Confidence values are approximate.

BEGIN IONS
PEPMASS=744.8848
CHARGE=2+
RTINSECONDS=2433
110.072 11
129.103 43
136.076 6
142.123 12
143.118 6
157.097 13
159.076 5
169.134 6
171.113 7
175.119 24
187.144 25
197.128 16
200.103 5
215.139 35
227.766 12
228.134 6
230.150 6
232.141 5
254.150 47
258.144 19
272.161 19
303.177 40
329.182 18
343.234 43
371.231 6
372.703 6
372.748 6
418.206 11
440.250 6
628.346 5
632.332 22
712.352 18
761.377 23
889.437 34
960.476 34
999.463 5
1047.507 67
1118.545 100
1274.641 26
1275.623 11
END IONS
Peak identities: {"y1 +R": 175.119, "y2 +G": 232.141, "y3 +A": 303.177, "y4 +D": 418.206, "y6 +TL": 632.332, "y7 +E": 761.377, "y8 +Q": 889.437, "y9 +A": 960.476, "y10 +S": 1047.507, "y11 +A": 1118.545, "y13 +GV": 1274.641, "b2 +LT": 215.139, "b3 +G": 272.161, "b4 +V": 371.231, "b2-H2O": 197.128, "b3-H2O": 254.150, "a2": 187.144, "a4": 343.234, "internal GV-CO": 129.103, "internal VA-CO": 143.118, "internal GV": 157.097, "internal TG": 159.076, "internal VA": 171.113, "internal AQ": 200.103, "internal GVA": 228.134, "internal TGV": 258.144, "internal TGVA": 329.182}
Call: LTGVASAQETLDAGR (very strong)
Modified residues: none; Monoisotopic mass: 1487.7580 Da; Mass error: -2.0 ppm; Bonds covered: 12 of 14; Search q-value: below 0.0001; Protein: Conserved domain protein (MXAN_1193, Q1DD21); Precursor neutral mass: 1487.755 Da; Residues whose order the peaks leave open: L1-T2, T10-L11

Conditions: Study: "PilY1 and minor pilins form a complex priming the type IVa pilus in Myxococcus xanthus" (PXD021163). Material from Myxococcus xanthus DK 1622 was analysed. Conditions of this sample: strain: DK1622 derivative. The protease used was trypsin. The experiment used Q Exactive as its mass spectrometer.